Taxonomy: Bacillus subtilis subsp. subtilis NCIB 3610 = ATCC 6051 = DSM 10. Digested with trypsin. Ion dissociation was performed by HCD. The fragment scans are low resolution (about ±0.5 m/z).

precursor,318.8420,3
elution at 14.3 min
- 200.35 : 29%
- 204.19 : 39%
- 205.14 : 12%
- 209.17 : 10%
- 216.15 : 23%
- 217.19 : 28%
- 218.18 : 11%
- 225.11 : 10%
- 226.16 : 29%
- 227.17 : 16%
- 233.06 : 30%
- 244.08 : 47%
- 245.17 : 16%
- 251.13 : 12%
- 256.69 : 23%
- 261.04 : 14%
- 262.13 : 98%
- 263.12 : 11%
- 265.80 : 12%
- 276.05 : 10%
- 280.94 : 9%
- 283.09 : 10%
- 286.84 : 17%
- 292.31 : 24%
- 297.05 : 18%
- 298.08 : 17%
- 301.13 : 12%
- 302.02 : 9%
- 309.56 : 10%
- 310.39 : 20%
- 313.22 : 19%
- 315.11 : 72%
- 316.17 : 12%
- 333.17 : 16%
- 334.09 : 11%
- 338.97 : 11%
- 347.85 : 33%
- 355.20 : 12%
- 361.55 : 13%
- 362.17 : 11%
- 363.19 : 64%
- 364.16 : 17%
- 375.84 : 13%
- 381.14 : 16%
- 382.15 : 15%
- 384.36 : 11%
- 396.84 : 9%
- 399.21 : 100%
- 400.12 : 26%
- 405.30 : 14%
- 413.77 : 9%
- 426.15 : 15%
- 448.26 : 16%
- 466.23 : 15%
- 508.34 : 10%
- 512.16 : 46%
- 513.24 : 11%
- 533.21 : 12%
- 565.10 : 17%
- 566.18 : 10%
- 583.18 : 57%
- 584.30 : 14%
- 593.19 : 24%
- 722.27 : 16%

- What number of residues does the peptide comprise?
  Residues: 8.

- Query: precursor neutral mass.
  953.504 Da, calculated as (m/z − 1.00728) × 3.

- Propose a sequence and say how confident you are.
  KNEALHSR (prob. 0.99)

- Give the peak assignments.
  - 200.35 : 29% none
- 204.19 : 39% none
- 205.14 : 12% none
- 209.17 : 10% none
- 216.15 : 23% none
- 217.19 : 28% none
- 218.18 : 11% none
- 225.11 : 10% b2-H2O
- 226.16 : 29% none
- 227.17 : 16% none
- 233.06 : 30% none
- 244.08 : 47% none
- 245.17 : 16% none
- 251.13 : 12% none
- 256.69 : 23% y4 2+
- 261.04 : 14% none
- 262.13 : 98% y2
- 263.12 : 11% none
- 265.80 : 12% none
- 276.05 : 10% none
- 280.94 : 9% none
- 283.09 : 10% none
- 286.84 : 17% none
- 292.31 : 24% y5 2+
- 297.05 : 18% none
- 298.08 : 17% none
- 301.13 : 12% none
- 302.02 : 9% none
- 309.56 : 10% none
- 310.39 : 20% none
- 313.22 : 19% none
- 315.11 : 72% none
- 316.17 : 12% none
- 333.17 : 16% none
- 334.09 : 11% none
- 338.97 : 11% none
- 347.85 : 33% none
- 355.20 : 12% none
- 361.55 : 13% none
- 362.17 : 11% none
- 363.19 : 64% none
- 364.16 : 17% none
- 375.84 : 13% none
- 381.14 : 16% none
- 382.15 : 15% none
- 384.36 : 11% none
- 396.84 : 9% none
- 399.21 : 100% y3
- 400.12 : 26% y3 iso1
- 405.30 : 14% none
- 413.77 : 9% y7 2+
- 426.15 : 15% none
- 448.26 : 16% none
- 466.23 : 15% none
- 508.34 : 10% none
- 512.16 : 46% y4
- 513.24 : 11% y4 iso1
- 533.21 : 12% none
- 565.10 : 17% none
- 566.18 : 10% none
- 583.18 : 57% y5
- 584.30 : 14% y5 iso1
- 593.19 : 24% none
- 722.27 : 16% none

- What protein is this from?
  ATP-dependent protease PrkA (prkA, P39134), residues 307 to 314.

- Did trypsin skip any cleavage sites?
  Missed after K1; count 1.

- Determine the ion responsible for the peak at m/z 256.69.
  It is y4 2+ at m/z 256.69: the last 4 residues (LHSR), charge 2+.